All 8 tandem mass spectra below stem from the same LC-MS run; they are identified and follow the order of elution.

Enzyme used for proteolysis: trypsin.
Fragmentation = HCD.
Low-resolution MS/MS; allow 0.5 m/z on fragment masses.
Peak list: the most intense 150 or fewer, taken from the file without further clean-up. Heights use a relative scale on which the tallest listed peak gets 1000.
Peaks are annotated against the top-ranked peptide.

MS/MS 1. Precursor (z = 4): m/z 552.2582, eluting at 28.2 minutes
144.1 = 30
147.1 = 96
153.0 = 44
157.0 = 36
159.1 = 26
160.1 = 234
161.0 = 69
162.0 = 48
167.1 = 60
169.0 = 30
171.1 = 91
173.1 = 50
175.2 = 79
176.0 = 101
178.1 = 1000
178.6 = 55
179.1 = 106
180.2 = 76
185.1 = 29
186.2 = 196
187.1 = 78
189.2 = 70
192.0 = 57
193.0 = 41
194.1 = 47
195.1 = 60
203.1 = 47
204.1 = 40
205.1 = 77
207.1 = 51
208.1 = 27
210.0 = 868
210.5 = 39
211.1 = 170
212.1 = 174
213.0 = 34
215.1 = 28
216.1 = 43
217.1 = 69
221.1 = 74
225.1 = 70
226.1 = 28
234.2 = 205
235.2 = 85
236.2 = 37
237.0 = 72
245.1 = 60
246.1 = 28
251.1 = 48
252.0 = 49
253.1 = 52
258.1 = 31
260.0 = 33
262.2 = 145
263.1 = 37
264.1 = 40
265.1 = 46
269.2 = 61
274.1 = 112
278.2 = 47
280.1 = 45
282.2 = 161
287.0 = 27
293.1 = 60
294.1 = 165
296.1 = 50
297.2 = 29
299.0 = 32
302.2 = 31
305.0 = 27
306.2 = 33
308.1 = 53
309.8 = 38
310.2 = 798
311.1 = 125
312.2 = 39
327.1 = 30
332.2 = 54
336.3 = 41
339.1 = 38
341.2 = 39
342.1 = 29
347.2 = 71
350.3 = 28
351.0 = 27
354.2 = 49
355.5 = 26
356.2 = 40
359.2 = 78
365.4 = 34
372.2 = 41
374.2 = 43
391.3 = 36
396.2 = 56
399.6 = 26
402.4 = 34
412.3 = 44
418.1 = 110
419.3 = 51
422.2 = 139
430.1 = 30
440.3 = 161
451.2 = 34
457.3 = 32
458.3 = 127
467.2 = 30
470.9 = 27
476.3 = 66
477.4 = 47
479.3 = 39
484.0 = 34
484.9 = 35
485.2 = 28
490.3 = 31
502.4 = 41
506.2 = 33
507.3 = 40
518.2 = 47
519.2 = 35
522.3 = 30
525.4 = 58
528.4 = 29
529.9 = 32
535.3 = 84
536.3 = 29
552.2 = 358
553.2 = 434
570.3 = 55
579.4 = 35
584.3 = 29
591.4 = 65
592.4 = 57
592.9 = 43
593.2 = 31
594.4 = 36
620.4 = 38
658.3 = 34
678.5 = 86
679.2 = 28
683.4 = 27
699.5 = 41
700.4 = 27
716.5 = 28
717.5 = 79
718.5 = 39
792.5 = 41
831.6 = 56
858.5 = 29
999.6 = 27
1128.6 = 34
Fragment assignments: 147.1: y1; 186.2: b1; 234.2: y2; 347.2: y3; 374.2: b3; 458.3: y4-H2O; 476.3: y4; 502.4: b4; 591.4: y5; 678.5: y6; 716.5: b6; 792.5: y7
ID: (cam)-KTSQLTDHSEETNSDELSK
ID confidence: 85%
Not ruled out: something else, probability 15%
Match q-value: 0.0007; Precursor neutral mass: 2205.004 Da

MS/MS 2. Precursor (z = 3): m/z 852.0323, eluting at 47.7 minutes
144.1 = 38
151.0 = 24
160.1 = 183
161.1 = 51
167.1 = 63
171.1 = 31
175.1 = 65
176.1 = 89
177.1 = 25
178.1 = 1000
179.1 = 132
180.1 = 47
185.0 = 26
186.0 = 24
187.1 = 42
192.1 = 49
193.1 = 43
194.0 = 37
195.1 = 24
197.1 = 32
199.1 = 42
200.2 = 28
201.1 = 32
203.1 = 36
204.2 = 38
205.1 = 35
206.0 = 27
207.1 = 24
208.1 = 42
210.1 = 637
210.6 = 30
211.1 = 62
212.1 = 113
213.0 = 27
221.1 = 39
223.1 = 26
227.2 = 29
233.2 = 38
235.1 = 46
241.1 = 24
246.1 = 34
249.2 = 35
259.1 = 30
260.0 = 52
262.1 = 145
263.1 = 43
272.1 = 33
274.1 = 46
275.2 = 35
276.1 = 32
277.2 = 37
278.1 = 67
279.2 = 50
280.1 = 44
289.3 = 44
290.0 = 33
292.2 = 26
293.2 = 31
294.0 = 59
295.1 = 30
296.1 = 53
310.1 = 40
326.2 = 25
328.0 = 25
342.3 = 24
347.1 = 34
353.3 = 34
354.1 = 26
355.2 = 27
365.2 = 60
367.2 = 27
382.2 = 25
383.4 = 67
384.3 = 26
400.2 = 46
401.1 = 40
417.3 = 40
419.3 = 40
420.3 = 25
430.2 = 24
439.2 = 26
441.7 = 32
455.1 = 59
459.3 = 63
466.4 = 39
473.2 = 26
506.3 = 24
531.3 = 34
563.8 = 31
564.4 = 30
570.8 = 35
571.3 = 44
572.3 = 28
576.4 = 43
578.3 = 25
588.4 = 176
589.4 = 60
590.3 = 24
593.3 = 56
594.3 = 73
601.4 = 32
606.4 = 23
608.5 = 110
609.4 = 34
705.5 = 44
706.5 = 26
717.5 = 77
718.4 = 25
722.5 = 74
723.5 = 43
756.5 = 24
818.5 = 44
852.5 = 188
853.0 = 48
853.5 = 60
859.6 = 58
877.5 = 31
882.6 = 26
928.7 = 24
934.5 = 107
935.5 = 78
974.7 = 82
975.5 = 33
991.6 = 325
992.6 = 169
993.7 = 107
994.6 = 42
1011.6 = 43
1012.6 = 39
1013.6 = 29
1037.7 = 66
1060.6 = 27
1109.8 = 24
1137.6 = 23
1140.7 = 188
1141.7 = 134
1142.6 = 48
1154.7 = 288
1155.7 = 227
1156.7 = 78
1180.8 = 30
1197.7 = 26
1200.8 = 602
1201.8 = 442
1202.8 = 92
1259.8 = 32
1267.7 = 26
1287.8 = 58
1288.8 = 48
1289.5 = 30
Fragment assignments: 289.3: y2; 365.2: b3; 417.3: y3; 466.4: b4; 588.4: y5; 589.4: y5 13C; 594.3: b5; 717.5: y6; 718.4: y6 13C; 722.5: b6; 723.5: b6 13C; 877.5: y7; 882.6: b7; 934.5: y8; 935.5: y8 13C; 991.6: y9; 992.6: y9 13C; 1011.6: b8; 1140.7: b9; 1141.7: b9 13C; 1154.7: y10; 1155.7: y10 13C; 1267.7: y11
ID: NIHTQQC(cam)EEFIYGGC(cam)EGNQNR
ID confidence: 99%
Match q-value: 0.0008; Precursor neutral mass: 2553.075 Da

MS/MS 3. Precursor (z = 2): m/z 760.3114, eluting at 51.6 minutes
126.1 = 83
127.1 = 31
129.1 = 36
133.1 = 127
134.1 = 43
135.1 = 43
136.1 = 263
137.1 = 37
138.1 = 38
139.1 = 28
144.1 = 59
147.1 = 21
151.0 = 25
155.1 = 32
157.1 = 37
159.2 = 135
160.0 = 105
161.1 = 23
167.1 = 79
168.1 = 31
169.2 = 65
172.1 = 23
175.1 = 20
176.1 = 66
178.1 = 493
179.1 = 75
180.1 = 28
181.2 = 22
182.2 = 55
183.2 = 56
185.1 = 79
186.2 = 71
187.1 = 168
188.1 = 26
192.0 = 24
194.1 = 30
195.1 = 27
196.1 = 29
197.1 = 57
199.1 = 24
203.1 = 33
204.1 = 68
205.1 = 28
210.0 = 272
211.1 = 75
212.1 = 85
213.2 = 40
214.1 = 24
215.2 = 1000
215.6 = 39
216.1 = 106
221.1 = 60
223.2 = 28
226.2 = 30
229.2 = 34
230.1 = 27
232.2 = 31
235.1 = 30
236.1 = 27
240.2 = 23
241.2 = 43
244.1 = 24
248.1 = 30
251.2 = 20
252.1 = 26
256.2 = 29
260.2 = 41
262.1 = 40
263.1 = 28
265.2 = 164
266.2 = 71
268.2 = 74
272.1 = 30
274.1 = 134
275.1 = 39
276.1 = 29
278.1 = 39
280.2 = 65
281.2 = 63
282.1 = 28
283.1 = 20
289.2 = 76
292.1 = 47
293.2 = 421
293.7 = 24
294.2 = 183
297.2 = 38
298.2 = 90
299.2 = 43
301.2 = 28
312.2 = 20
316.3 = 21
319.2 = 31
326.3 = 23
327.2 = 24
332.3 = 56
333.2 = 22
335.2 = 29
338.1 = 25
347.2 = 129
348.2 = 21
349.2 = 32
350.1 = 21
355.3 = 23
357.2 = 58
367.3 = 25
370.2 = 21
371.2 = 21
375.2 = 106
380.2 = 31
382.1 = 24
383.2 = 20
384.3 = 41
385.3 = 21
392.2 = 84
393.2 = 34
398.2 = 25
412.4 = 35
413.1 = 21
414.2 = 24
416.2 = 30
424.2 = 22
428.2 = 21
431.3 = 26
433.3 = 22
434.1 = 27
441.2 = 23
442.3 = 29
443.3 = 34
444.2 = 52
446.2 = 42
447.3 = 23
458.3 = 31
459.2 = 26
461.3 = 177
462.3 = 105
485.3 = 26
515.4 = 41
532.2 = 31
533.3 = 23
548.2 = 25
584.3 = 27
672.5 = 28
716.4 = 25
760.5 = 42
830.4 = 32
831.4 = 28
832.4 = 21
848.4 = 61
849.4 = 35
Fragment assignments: 159.2: a2; 187.1: b2; 215.2: y2; 319.2: a3; 347.2: b3; 375.2: y3; 462.3: y4; 532.2: b5; 848.4: b9; 849.4: b9 13C
ID: DAC(cam)QGDSGGPLSC(cam)PV
ID confidence: 99%
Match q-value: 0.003; Precursor neutral mass: 1518.608 Da

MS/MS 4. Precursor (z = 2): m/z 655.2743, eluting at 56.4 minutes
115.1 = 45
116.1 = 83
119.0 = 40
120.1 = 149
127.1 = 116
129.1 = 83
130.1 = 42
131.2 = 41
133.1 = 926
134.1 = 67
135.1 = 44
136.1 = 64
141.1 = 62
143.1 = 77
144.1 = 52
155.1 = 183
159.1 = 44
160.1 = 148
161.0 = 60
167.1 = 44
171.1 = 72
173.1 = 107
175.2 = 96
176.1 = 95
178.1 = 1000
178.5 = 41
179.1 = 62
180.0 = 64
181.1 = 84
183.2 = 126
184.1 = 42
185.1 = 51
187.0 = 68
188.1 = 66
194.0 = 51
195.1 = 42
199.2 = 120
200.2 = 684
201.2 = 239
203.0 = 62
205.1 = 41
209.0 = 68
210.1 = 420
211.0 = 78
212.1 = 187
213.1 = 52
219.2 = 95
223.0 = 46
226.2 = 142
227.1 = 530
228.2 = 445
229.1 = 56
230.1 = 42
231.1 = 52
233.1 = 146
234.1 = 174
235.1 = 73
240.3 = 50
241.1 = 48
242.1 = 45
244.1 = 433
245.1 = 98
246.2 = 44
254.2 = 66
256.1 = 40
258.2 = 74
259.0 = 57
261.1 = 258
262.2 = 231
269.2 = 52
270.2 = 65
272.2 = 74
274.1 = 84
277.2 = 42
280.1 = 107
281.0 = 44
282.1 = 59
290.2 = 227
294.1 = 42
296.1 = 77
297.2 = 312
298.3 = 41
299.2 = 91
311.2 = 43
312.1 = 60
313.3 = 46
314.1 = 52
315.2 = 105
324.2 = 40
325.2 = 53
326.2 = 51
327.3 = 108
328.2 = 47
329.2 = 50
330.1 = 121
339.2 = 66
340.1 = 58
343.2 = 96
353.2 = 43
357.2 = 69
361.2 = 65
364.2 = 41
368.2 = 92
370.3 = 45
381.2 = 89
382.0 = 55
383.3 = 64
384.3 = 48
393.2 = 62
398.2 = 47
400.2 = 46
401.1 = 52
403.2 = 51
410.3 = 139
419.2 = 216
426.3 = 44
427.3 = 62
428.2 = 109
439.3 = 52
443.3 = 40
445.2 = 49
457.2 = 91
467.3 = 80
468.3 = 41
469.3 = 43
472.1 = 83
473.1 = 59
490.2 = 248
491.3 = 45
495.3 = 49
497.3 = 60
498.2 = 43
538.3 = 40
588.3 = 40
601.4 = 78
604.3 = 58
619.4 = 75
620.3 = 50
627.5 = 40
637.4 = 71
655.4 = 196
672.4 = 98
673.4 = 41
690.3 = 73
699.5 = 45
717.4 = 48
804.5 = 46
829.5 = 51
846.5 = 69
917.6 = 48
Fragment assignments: 116.1: y1-NH3; 133.1: y1; 200.2: a2; 210.1: b2-H2O; 297.2: b3-H2O; 315.2: b3; 393.2: y3; 410.3: b4-H2O; 428.2: b4; 588.3: b5; 717.4: b6; 846.5: b7
ID: NISLC(cam)EEAMEN
ID confidence: 99%
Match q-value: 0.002; Precursor neutral mass: 1308.534 Da

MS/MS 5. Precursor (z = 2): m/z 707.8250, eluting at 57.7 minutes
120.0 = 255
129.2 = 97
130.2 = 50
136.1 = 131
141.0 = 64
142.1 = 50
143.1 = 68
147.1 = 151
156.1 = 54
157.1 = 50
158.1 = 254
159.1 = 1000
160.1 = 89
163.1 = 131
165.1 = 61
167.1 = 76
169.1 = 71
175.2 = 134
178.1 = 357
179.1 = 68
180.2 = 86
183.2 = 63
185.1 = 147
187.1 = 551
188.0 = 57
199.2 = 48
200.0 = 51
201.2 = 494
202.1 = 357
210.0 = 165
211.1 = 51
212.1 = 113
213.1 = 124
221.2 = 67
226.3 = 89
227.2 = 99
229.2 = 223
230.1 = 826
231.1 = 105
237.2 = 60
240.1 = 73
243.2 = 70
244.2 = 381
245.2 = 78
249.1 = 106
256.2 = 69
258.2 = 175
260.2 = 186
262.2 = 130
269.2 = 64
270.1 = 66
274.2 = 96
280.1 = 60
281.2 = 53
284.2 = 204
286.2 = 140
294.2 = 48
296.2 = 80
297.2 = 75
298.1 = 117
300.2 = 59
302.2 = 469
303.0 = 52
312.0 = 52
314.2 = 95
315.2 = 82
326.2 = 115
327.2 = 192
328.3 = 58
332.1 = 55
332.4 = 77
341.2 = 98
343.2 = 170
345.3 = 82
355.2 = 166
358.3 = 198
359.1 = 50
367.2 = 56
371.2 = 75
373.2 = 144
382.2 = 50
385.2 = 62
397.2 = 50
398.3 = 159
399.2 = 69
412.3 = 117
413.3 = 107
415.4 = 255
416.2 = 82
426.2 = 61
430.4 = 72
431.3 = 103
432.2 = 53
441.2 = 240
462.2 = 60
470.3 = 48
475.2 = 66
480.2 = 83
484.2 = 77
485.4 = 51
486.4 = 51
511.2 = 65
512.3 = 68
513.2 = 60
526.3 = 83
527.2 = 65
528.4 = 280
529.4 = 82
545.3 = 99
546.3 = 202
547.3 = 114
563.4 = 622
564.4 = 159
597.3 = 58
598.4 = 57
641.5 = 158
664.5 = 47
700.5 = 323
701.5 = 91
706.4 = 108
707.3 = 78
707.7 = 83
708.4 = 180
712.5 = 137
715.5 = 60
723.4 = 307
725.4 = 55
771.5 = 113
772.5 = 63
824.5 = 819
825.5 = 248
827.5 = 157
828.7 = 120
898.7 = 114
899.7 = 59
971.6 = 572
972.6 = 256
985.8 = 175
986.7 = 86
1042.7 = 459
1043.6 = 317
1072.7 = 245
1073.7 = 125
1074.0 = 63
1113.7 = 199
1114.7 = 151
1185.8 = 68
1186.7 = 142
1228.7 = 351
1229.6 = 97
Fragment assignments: 159.1: a2; 169.1: b2-H2O; 175.2: y1; 187.1: b2; 262.2: y2; 274.2: a3; 284.2: b3-H2O; 302.2: b3; 345.3: a4; 355.2: b4-H2O; 373.2: b4; 563.4: y5; 564.4: y5 13C; 723.4: y6; 824.5: y7; 825.5: y7 13C; 971.6: y8; 972.6: y8 13C; 1042.7: y9; 1043.6: y9 13C; 1113.7: y10; 1114.7: y10 13C; 1228.7: y11; 1229.6: y11 13C
ID: SVDAAFTC(cam)PGFSR
ID confidence: 99%
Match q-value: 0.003; Precursor neutral mass: 1413.635 Da

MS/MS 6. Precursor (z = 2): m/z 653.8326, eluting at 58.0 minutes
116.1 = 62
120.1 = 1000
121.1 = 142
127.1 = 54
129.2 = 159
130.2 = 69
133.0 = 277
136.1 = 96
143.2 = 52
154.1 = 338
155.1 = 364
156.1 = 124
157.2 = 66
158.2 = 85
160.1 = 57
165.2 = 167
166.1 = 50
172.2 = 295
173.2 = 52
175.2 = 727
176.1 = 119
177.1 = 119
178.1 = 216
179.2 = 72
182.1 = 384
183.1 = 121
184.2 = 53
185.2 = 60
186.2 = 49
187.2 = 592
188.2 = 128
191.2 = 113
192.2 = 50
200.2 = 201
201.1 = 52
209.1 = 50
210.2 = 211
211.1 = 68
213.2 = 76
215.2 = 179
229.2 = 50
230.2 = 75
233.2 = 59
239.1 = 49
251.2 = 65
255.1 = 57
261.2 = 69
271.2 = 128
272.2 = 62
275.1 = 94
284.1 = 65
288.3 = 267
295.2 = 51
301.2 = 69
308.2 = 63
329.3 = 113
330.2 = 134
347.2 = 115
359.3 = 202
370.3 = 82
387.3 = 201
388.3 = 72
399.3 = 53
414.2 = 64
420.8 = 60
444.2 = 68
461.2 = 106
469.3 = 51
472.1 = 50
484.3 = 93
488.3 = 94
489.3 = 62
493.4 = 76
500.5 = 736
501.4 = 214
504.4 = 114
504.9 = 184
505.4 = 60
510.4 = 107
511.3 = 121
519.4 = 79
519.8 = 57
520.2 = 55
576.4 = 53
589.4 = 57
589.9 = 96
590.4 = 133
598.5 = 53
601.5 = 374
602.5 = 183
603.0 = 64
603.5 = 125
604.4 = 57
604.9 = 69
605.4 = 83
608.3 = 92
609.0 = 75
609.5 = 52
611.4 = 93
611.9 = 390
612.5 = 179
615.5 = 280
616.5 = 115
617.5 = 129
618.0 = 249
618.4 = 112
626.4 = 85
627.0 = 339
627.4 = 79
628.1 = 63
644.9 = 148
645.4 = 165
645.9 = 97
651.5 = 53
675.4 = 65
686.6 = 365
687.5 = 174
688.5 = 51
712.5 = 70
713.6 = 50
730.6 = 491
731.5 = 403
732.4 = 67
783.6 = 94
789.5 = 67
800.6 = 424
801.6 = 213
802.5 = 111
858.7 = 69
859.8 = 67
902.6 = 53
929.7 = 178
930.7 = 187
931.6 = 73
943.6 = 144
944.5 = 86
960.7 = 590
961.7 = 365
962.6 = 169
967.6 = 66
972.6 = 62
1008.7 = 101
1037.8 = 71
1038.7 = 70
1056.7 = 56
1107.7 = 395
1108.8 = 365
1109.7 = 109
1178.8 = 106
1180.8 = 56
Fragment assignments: 120.1: F immonium; 158.2: y1-NH3; 172.2: a2; 175.2: y1; 200.2: b2; 288.3: y2; 329.3: b3-H2O; 330.2: b3-NH3; 347.2: b3; 387.3: y3; 388.3: y3 13C; 500.5: y4; 501.4: y4 13C; 598.5: y5-NH3; 615.5: y5; 616.5: y5 13C; 644.9: precursor-H2O 2+; 675.4: b6-NH3; 686.6: y6; 687.5: y6 13C; 789.5: b7-H2O; 800.6: y7; 801.6: y7 13C; 902.6: b8-H2O; 943.6: y8-NH3; 944.5: y8-NH3 13C; 960.7: y8; 961.7: y8 13C; 1107.7: y9; 1178.8: y10
ID: QAFC(cam)NADIVIR
ID confidence: 99%
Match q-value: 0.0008; Precursor neutral mass: 1305.651 Da

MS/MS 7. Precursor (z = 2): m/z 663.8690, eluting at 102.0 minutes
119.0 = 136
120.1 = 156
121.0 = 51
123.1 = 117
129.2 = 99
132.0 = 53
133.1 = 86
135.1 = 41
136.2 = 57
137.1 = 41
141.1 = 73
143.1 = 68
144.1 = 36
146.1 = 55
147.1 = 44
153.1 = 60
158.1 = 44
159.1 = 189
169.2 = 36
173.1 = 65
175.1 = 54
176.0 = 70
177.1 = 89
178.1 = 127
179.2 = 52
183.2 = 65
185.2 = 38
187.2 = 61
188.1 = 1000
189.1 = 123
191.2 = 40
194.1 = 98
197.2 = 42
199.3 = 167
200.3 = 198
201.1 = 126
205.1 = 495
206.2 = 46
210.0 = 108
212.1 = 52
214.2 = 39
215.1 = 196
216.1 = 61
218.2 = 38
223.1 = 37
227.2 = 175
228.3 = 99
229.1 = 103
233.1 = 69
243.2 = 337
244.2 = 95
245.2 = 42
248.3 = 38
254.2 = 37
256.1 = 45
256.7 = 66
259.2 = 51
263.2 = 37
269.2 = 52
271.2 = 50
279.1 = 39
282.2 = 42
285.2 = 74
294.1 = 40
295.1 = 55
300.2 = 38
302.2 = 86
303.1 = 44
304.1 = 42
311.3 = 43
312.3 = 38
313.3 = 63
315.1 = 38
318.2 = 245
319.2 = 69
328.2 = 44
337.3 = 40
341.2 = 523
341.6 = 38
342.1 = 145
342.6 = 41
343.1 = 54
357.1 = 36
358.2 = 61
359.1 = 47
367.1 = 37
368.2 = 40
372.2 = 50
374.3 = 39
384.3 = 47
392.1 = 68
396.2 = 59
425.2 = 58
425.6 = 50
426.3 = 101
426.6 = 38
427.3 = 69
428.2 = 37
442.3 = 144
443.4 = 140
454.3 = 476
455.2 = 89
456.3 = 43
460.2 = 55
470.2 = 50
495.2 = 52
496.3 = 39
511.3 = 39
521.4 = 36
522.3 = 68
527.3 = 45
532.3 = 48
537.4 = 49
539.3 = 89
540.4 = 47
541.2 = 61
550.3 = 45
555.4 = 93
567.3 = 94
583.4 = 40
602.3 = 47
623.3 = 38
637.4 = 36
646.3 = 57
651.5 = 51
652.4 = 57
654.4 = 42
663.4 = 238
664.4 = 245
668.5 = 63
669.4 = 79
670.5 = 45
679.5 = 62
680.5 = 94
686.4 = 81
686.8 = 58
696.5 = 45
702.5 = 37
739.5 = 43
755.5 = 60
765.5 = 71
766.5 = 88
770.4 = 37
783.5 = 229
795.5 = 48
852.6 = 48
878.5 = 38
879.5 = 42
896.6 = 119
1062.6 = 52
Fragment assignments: 159.1: W immonium; 188.1: y1-NH3; 205.1: y1; 215.1: a2; 243.2: b2; 318.2: y2; 522.3: b5-H2O; 669.4: b6; 670.5: b6 13C; 765.5: b7-H2O; 766.5: b7-NH3; 783.5: b7; 878.5: b8-H2O; 879.5: b8-NH3; 896.6: b8
ID: IEVTPENIILW
ID confidence: 99%
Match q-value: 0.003; Precursor neutral mass: 1325.723 Da

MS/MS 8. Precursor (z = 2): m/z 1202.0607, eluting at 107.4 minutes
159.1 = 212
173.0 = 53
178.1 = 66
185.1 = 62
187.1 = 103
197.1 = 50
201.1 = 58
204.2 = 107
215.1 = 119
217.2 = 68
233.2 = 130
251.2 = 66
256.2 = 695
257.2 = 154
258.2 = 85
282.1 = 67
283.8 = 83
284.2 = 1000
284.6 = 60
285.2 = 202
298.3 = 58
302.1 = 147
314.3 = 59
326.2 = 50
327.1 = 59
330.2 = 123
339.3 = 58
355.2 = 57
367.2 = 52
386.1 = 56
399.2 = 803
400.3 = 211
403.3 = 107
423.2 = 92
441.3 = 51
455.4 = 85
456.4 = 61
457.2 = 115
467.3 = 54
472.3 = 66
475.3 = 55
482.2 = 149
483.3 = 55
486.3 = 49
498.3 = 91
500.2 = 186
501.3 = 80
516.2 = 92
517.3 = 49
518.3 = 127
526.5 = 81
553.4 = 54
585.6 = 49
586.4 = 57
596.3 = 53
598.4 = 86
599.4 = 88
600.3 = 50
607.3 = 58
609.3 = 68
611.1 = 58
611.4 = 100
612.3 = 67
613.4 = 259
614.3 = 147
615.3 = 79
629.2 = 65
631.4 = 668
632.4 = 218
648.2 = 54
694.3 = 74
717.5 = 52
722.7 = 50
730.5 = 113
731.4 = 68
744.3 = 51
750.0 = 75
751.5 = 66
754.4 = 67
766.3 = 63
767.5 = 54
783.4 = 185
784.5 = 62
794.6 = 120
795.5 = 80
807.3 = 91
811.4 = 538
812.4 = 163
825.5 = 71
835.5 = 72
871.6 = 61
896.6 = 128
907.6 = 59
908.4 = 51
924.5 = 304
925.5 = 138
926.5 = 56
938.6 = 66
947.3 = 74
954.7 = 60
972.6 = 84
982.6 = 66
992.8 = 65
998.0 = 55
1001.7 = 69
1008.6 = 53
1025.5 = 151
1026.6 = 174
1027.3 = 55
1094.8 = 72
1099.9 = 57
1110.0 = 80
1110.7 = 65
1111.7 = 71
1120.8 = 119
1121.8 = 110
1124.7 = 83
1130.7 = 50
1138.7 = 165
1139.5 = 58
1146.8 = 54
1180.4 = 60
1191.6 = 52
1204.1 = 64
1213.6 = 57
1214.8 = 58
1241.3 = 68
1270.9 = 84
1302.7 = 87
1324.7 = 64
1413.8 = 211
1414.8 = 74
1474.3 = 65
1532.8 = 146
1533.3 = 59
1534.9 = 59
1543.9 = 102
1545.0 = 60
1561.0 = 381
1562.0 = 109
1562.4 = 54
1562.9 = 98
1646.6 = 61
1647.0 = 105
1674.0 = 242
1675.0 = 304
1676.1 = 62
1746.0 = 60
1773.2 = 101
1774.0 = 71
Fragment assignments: 159.1: W immonium; 201.1: b2; 233.2: y2; 355.2: b4-NH3; 526.5: b6-NH3; 613.4: y5-H2O; 631.4: y5; 632.4: y5 13C; 730.5: y6; 731.4: y6 13C; 783.4: a8; 794.6: b8-NH3; 795.5: b8-NH3 13C; 811.4: b8; 812.4: b8 13C; 825.5: y7-H2O; 896.6: a9; 907.6: b9-NH3; 924.5: b9; 925.5: b9 13C; 972.6: y8-H2O; 1008.6: b10-NH3; 1025.5: b10; 1120.8: b11-H2O; 1138.7: b11; 1413.8: b13; 1414.8: b13 13C; 1532.8: a14; 1543.9: b14-NH3; 1545.0: b14-NH3 13C; 1561.0: b14; 1562.0: b14 13C; 1674.0: b15; 1675.0: b15 13C; 1773.2: b16; 1774.0: b16 13C
ID: AEGNGNMHITLC(cam)DFIVPWDTL
ID confidence: 99%
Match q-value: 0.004; Precursor neutral mass: 2402.107 Da